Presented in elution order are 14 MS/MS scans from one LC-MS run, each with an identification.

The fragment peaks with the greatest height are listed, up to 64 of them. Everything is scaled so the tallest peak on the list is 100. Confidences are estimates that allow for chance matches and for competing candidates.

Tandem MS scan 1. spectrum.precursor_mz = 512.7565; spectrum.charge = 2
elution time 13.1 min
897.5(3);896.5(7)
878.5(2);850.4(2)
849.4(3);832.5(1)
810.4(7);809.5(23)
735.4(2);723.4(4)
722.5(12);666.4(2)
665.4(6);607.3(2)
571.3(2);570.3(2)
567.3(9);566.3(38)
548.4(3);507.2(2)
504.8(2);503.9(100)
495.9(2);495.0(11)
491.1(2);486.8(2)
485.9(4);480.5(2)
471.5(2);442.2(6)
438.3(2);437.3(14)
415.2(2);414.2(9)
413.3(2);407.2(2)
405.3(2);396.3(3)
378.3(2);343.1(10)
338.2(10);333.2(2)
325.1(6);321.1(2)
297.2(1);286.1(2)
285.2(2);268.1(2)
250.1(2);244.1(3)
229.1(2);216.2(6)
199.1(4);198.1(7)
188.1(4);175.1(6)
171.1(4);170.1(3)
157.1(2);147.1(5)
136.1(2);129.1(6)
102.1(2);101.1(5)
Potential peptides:
* QSSGVEVYR [0.99]
Error: -0.1 ppm
Bond coverage: 8 of 8
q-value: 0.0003
Assignments: {"a1": 101.1, "y1-H2O": 157.1, "y1": 175.1, "a2": 188.1, "b2-H2O": 198.1, "b2": 216.2, "b3-NH3": 286.1, "y2": 338.2, "b4-NH3": 343.1, "y3": 437.3, "y3 isotope": 438.3, "b5-NH3": 442.2, "prec-H2O(2+)": 503.9, "y4-H2O": 548.4, "y4": 566.3, "y4 isotope": 567.3, "b6-NH3": 571.3, "y5": 665.4, "y5 isotope": 666.4, "y6": 722.5, "y6 isotope": 723.4, "y7": 809.5, "y7 isotope": 810.4, "y8": 896.5, "y8 isotope": 897.5}

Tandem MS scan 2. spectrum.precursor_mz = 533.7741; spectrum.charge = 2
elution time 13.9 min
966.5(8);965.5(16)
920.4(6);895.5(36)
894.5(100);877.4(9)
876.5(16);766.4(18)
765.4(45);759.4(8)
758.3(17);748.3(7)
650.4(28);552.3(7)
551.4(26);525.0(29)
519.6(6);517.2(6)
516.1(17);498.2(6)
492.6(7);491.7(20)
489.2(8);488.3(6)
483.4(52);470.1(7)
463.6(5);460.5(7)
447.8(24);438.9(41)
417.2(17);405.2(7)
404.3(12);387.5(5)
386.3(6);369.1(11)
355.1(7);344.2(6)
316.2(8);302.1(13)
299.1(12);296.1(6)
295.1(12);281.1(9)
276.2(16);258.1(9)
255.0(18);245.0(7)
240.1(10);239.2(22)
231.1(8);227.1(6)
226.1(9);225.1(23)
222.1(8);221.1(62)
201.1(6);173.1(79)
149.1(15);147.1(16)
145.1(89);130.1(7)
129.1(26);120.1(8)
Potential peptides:
* TAEDVFKEK [0.99]
Error: -0.6 ppm
Bond coverage: 8 of 8
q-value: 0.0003
Assignments: {"immonium F": 120.1, "y1-H2O": 129.1, "a2": 145.1, "y1": 147.1, "b2": 173.1, "y2-H2O": 258.1, "y2": 276.2, "b3": 302.1, "y3-H2O": 386.3, "y3": 404.3, "b4": 417.2, "y7-H2O(2+)": 438.9, "y7(2+)": 447.8, "y8(2+)": 483.4, "a5": 488.3, "b5-H2O": 498.2, "prec-H2O(2+)": 525.0, "y4": 551.4, "y4 isotope": 552.3, "y5": 650.4, "y6": 765.4, "y6 isotope": 766.4, "y7-H2O": 876.5, "y7": 894.5, "y7 isotope": 895.5, "b8": 920.4, "y8": 965.5, "y8 isotope": 966.5}

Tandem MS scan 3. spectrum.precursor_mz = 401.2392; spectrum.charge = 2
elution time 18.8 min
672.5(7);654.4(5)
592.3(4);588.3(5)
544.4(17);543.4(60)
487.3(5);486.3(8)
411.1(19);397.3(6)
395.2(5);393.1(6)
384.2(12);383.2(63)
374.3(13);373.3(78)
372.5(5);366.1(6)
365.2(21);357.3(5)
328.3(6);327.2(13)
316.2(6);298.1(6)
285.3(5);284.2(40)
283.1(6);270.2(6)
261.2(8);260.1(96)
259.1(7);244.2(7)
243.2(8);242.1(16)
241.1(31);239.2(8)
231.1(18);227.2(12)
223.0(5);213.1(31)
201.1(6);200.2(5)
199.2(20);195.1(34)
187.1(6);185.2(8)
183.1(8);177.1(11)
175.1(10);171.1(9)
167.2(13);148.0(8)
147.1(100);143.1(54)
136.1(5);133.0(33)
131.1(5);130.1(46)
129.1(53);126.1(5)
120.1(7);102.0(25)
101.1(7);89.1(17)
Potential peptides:
* EEGIILK [0.85]
* EEGILIK [0.05]
* EEGILLK [0.05]
Error: -0.7 ppm
Bond coverage: 6 of 6
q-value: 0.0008
Assignments (first sequence): {"a1": 102.0, "y1-H2O": 129.1, "y1": 147.1, "a2": 231.1, "b2-H2O": 241.1, "b2": 259.1, "y2": 260.1, "b3-H2O": 298.1, "b3": 316.2, "y3": 373.3, "y3 isotope": 374.3, "b4-H2O": 411.1, "y4": 486.3, "y5": 543.4, "y5 isotope": 544.4, "y6-H2O": 654.4, "y6": 672.5}

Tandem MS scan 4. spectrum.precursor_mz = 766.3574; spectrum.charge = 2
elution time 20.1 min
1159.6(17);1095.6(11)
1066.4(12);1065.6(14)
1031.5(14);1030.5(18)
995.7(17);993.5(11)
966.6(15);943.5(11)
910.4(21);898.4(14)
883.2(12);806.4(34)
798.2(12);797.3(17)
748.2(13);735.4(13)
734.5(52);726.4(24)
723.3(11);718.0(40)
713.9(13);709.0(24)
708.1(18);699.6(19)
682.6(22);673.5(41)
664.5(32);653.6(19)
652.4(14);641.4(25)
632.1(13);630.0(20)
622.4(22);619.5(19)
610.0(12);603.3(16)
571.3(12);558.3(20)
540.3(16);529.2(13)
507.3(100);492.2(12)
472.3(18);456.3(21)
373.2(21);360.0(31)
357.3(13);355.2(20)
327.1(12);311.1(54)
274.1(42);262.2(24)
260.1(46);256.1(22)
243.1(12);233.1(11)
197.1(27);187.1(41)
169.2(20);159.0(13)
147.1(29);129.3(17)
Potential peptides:
* DASVESHALM[Oxidation]NVDK [0.99]
Error: +1.2 ppm
Bond coverage: 11 of 13
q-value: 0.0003
Assignments: {"y1": 147.1, "b2-H2O": 169.2, "b2": 187.1, "b3-H2O": 256.1, "y2": 262.2, "b3": 274.1, "b4-H2O": 355.2, "b4": 373.2, "y8(2+)": 472.3, "b6-H2O": 571.3, "y5": 622.4, "y11(2+)": 630.0, "y12-H2O(2+)": 664.5, "y12(2+)": 673.5, "y13(2+)": 709.0, "b7": 726.4, "y6": 735.4, "b8": 797.3, "y7": 806.4, "b9": 910.4, "y8": 943.5, "y9": 1030.5, "y9 isotope": 1031.5, "y10": 1159.6}

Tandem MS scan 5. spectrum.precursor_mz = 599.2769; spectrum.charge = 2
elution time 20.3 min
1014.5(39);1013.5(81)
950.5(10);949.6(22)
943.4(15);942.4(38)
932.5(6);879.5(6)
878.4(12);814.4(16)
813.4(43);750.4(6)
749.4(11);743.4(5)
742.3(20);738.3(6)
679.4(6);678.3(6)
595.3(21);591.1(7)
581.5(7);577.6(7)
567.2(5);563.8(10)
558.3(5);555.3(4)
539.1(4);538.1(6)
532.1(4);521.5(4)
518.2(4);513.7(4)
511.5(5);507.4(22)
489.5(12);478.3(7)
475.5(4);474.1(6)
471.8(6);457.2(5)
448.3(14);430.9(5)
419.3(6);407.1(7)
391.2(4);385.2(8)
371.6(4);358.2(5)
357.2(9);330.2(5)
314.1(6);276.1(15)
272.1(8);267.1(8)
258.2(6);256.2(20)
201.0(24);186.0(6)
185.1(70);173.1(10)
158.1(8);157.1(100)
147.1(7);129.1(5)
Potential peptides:
* ALAEAM[Oxidation]FGDEK [0.99]
Error: +0.8 ppm
Bond coverage: 10 of 10
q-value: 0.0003
Assignments: {"y1-H2O": 129.1, "y1": 147.1, "a2": 157.1, "b2": 185.1, "b3": 256.2, "y2-H2O": 258.2, "y2": 276.1, "a4": 357.2, "y6(2+)": 371.6, "b4": 385.2, "y3": 391.2, "y7(2+)": 407.1, "y4": 448.3, "y8(2+)": 471.8, "y9(2+)": 507.4, "y10(2+)": 563.8, "y5": 595.3, "y6": 742.3, "y6 isotope": 743.4, "b7": 750.4, "y7": 813.4, "y7 isotope": 814.4, "y8": 942.4, "y8 isotope": 943.4, "y9": 1013.5, "y9 isotope": 1014.5}

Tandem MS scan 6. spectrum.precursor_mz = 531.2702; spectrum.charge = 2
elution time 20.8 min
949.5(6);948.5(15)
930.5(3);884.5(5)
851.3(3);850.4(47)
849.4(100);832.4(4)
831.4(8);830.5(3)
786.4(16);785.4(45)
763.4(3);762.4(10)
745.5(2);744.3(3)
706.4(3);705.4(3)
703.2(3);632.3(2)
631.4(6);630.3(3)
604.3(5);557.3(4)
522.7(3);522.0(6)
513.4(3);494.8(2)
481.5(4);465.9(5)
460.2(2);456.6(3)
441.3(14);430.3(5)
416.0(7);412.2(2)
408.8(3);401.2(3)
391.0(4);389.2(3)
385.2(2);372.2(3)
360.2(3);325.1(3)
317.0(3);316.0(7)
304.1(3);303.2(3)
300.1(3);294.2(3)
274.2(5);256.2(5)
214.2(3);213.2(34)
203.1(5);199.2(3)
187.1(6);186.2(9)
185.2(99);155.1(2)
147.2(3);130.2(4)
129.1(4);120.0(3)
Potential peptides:
* IVSGTYM[Oxidation]FK [0.99]
Error: -0.4 ppm
Bond coverage: 8 of 8
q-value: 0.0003
Assignments: {"immonium F": 120.0, "y1-H2O": 129.1, "y1": 147.2, "a2": 185.2, "b2": 213.2, "y2": 294.2, "b3": 300.1, "a5": 430.3, "y3": 441.3, "y4": 604.3, "y5": 705.4, "y6-H2O": 744.3, "y6": 762.4, "y6 isotope": 763.4, "y7-H2O": 831.4, "y7": 849.4, "y7 isotope": 850.4, "y8-H2O": 930.5, "y8": 948.5, "y8 isotope": 949.5}

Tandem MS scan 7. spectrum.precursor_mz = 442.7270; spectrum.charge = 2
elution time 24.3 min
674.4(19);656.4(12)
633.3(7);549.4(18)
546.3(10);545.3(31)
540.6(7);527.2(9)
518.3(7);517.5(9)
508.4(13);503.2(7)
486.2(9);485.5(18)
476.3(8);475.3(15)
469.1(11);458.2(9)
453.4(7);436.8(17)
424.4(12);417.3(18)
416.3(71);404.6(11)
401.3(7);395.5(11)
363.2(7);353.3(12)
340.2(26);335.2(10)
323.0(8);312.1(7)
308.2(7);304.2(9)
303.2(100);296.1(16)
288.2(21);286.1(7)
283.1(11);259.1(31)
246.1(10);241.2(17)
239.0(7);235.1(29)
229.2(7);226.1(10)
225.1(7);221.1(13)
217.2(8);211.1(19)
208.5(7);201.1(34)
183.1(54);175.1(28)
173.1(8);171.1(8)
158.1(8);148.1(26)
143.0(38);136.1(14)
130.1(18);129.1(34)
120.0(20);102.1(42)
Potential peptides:
* [Gln->pyro-Glu]-QVEELGAR [0.99]
Error: -0.6 ppm
Bond coverage: 6 of 7
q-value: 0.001
Assignments: {"y1-NH3": 158.1, "y1": 175.1, "a2": 183.1, "b2": 211.1, "y2-NH3": 229.2, "y2": 246.1, "y3-NH3": 286.1, "y3": 303.2, "a3": 312.1, "b3-NH3": 323.0, "b3": 340.2, "y4": 416.3, "y4 isotope": 417.3, "b4": 469.1, "y5": 545.3, "y5 isotope": 546.3, "y6-H2O": 656.4, "y6": 674.4}

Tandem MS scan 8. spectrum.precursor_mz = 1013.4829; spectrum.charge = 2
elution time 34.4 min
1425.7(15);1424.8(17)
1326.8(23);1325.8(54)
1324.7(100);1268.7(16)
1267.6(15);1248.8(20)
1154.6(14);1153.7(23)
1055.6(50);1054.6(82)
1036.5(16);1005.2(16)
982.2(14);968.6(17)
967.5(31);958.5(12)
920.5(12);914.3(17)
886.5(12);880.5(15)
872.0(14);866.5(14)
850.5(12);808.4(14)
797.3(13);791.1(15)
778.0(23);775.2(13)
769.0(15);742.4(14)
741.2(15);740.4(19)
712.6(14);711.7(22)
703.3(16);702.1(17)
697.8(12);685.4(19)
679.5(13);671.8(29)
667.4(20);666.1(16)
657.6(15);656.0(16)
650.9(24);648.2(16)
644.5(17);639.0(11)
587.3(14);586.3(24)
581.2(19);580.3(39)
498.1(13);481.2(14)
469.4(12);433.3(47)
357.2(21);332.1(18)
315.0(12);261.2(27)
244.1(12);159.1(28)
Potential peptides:
* WSTGGNVGNVSSSNVFTANK [0.99]
Error: -1.9 ppm
Bond coverage: 12 of 19
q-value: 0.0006
Assignments: {"y2-NH3": 244.1, "y2": 261.2, "y3": 332.1, "b3-H2O": 357.2, "y4": 433.3, "y5": 580.3, "y5 isotope": 581.2, "b6-NH3": 586.3, "y6": 679.5, "b7-NH3": 685.4, "b8-NH3": 742.4, "y8": 880.5, "y19(2+)": 920.5, "y9": 967.5, "y9 isotope": 968.6, "y10": 1054.6, "y10 isotope": 1055.6, "y11": 1153.7, "y11 isotope": 1154.6, "y12": 1267.6, "y13": 1324.7, "y13 isotope": 1325.8}

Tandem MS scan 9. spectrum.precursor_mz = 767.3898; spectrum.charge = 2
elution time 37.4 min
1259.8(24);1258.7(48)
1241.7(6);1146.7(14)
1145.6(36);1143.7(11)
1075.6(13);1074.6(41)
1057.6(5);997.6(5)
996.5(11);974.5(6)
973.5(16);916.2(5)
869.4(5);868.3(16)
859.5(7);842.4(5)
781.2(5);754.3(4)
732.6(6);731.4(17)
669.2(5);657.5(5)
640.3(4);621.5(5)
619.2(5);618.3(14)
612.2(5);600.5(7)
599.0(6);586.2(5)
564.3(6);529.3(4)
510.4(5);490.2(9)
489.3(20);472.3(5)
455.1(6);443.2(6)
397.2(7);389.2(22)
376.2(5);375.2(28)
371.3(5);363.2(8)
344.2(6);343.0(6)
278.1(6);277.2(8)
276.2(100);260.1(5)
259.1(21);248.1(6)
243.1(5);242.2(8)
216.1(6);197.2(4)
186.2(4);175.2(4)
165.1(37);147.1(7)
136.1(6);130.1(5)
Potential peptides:
* FQLATNQLENPMK [0.99]
Error: -0.4 ppm
Bond coverage: 10 of 12
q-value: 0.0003
Assignments: {"y1-NH3": 130.1, "y1": 147.1, "a2": 248.1, "b2-NH3": 259.1, "b2": 276.2, "b3-H2O": 371.3, "y3": 375.2, "y3 isotope": 376.2, "b3": 389.2, "b4-NH3": 443.2, "y4-NH3": 472.3, "y4": 489.3, "y5": 618.3, "y5 isotope": 619.2, "b6-H2O": 657.5, "y6": 731.4, "y6 isotope": 732.6, "y7-NH3": 842.4, "y7": 859.5, "y8": 973.5, "y8 isotope": 974.5, "y9-NH3": 1057.6, "y9": 1074.6, "y9 isotope": 1075.6, "y10": 1145.6, "y10 isotope": 1146.7, "y11-NH3": 1241.7, "y11": 1258.7, "y11 isotope": 1259.8}

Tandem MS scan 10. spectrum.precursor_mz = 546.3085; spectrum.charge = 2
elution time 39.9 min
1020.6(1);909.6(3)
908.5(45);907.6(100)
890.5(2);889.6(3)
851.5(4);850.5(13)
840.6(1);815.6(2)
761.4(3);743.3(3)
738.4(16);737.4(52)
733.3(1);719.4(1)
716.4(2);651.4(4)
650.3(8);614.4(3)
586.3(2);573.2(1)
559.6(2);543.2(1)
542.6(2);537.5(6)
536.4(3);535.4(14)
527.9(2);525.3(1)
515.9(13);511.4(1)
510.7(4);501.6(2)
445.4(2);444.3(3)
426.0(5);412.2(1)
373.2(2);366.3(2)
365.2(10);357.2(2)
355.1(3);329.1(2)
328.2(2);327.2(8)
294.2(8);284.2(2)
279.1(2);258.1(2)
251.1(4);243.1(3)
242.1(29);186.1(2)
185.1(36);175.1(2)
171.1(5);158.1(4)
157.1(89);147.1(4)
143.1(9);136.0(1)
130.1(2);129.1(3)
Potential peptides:
* ALGLSDGLAFK [0.99]
Error: +0.2 ppm
Bond coverage: 9 of 10
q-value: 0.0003
Assignments: {"y1-H2O": 129.1, "y1": 147.1, "a2": 157.1, "b2": 185.1, "b3": 242.1, "y2": 294.2, "a4": 327.2, "b4": 355.1, "y3": 365.2, "y3 isotope": 366.3, "y5": 535.4, "y5 isotope": 536.4, "prec-H2O(2+)": 537.5, "b7": 614.4, "y6": 650.3, "y6 isotope": 651.4, "y7": 737.4, "y7 isotope": 738.4, "y8": 850.5, "y8 isotope": 851.5, "y9-H2O": 889.6, "y9": 907.6, "y9 isotope": 908.5}

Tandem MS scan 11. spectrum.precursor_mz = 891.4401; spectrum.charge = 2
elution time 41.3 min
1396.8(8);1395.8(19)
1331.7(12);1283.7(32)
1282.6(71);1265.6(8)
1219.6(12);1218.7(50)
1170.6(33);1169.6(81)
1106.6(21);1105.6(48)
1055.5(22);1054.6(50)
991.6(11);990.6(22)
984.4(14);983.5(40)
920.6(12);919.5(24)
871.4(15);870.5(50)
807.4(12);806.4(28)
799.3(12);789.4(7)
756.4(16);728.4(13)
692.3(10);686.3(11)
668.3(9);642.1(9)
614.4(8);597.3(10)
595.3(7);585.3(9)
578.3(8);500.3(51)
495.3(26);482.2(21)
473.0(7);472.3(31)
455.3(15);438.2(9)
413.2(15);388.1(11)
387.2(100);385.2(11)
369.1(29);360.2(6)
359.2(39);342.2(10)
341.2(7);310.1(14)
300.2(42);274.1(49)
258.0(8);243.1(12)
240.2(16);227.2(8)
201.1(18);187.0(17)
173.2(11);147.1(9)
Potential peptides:
* LSGEILDAINNM[Oxidation]GGAYK [0.99]
Error: -0.5 ppm
Bond coverage: 13 of 16
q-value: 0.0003
Assignments: {"y1": 147.1, "a2": 173.2, "b2": 201.1, "b3-H2O": 240.2, "b3": 258.0, "y2": 310.1, "a4": 359.2, "b4-H2O": 369.1, "b4": 387.2, "b4 isotope": 388.1, "y4": 438.2, "b5-H2O": 482.2, "y5": 495.3, "b5": 500.3, "y11(2+) or a6": 585.3, "b6-H2O": 595.3, "y12(2+) or y6": 642.1, "b7": 728.4, "y7": 756.4, "y8": 870.5, "y8 isotope": 871.4, "y9": 983.5, "y9 isotope": 984.4, "y10": 1054.6, "y10 isotope": 1055.5, "y11": 1169.6, "y11 isotope": 1170.6, "y12-NH3": 1265.6, "y12": 1282.6, "y12 isotope": 1283.7, "y13": 1395.8, "y13 isotope": 1396.8}

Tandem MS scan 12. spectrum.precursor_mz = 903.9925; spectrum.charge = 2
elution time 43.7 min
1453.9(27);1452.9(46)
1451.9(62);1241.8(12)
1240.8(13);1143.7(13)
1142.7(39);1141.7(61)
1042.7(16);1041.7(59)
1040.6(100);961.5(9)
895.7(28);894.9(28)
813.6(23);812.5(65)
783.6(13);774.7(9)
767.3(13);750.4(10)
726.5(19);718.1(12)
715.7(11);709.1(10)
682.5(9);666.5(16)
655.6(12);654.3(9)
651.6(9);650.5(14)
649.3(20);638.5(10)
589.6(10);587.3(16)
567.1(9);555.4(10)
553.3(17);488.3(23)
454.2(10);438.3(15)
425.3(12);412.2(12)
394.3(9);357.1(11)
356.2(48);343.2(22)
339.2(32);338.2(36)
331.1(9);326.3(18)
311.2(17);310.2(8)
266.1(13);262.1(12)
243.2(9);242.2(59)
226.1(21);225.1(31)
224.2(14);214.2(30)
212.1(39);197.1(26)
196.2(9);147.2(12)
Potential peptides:
* QLNPNVTPMPQVLLDK [0.99]
Error: -0.3 ppm
Bond coverage: 10 of 15
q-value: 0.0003
Assignments: {"y1": 147.2, "a2": 214.2, "b2-H2O": 224.2, "b2-NH3": 225.1, "b2": 242.2, "y2": 262.1, "b3-H2O": 338.2, "b3": 356.2, "b3 isotope": 357.1, "a4": 425.3, "y4": 488.3, "y5": 587.3, "a6": 638.5, "b6-NH3": 649.3, "b6": 666.5, "y13(2+)": 726.5, "b7-NH3": 750.4, "b7": 767.3, "y14(2+)": 783.6, "y7": 812.5, "y7 isotope": 813.6, "prec-H2O(2+)": 894.9, "y9": 1040.6, "y9 isotope": 1041.7, "y10": 1141.7, "y10 isotope": 1142.7, "y11": 1240.8, "y11 isotope": 1241.8, "y13": 1451.9, "y13 isotope": 1452.9}

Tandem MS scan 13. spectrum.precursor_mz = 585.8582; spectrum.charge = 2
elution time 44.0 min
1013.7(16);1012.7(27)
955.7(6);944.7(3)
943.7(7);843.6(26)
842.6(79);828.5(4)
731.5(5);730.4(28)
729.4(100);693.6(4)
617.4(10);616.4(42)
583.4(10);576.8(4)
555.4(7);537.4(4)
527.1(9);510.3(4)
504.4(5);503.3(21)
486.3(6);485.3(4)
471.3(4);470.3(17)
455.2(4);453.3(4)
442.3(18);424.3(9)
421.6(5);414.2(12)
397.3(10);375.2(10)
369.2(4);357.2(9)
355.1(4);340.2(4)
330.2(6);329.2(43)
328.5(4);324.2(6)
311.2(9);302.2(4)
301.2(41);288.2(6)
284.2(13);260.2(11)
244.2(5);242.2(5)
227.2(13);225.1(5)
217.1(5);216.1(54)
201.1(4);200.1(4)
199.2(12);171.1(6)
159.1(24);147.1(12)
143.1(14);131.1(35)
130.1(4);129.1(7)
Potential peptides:
* SAGLILIQDIK [0.99]
Error: -0.1 ppm
Bond coverage: 9 of 10
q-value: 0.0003
Assignments: {"y1-H2O": 129.1, "a2": 131.1, "y1": 147.1, "b2": 159.1, "b3": 216.1, "y2-H2O": 242.2, "y2": 260.2, "a4": 301.2, "b4-H2O": 311.2, "b4": 329.2, "y3-H2O": 357.2, "y3": 375.2, "a5": 414.2, "b5-H2O": 424.3, "b5": 442.3, "y4-H2O": 485.3, "y4-NH3": 486.3, "y4": 503.3, "y4 isotope": 504.4, "b6-H2O": 537.4, "b6": 555.4, "prec-H2O(2+)": 576.8, "y5": 616.4, "y5 isotope": 617.4, "y6": 729.4, "y6 isotope": 730.4, "y7": 842.6, "y7 isotope": 843.6, "y8": 955.7, "y9": 1012.7, "y9 isotope": 1013.7}

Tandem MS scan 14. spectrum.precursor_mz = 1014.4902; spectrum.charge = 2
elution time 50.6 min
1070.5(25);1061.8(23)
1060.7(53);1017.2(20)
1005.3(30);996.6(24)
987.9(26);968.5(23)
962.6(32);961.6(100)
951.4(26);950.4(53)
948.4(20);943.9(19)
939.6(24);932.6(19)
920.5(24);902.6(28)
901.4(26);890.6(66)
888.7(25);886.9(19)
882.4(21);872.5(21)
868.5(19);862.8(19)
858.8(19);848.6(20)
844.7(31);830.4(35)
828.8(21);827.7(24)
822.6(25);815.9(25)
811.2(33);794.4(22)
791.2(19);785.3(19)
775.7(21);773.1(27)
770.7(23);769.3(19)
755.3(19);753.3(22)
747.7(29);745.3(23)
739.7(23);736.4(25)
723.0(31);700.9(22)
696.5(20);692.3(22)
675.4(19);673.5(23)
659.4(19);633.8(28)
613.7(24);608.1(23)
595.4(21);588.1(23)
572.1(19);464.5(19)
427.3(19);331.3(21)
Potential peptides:
* EYGM[Oxidation]EDNLVAGANIAGFLK [0.90]
Error: -0.6 ppm
Bond coverage: 5 of 18
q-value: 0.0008
Assignments: {"y4": 464.5, "b5-H2O": 608.1, "y17(2+)": 868.5, "y9": 890.6, "b8-H2O or y18(2+)": 950.4, "y10": 961.6, "y10 isotope": 962.6, "b8": 968.5, "y11": 1060.7, "y11 isotope": 1061.8}

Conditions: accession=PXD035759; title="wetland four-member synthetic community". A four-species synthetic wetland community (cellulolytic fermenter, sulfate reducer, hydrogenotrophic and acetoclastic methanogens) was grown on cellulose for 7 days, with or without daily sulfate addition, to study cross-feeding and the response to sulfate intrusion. The peptides result from digestion with trypsin. Precursors were fragmented using HCD; instrument: LTQ Orbitrap Elite. Fragment m/z values are accurate only to about 0.5.